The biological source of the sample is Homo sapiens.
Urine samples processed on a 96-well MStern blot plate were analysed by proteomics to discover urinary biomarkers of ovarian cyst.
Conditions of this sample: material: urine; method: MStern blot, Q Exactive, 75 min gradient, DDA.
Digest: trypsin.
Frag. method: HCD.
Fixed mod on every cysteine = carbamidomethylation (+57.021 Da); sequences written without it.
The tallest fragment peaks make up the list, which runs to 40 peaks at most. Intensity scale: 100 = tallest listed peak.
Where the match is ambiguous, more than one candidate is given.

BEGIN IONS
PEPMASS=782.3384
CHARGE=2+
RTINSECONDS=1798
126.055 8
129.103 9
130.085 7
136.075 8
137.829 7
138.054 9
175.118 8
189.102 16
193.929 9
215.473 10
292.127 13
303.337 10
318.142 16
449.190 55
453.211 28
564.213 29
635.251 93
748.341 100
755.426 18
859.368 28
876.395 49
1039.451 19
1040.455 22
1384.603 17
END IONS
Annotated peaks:
m/z 175.118: y1 +R
m/z 449.190: y3 +CN
m/z 564.213: y4 +D
m/z 635.251: y5 +A
m/z 748.341: y6 +I
m/z 876.395: y7 +Q
m/z 1039.451: y8 +Y
m/z 859.368: y7-NH3
m/z 292.127: int. YQ
m/z 136.075: Y immonium
m/z 1040.455: y8+i
ID: (ac)-M(ox)SFTYQIADCNR [fairly high, 90%]
Chemical formula: C65H98N18O23S2 | Error: +8.2 ppm | Share of listed intensity explained: 72% | Taxon: Homo sapiens | Observed mass: 1562.662 Da | Residues the ladder does not order: M1-T4, C10-N11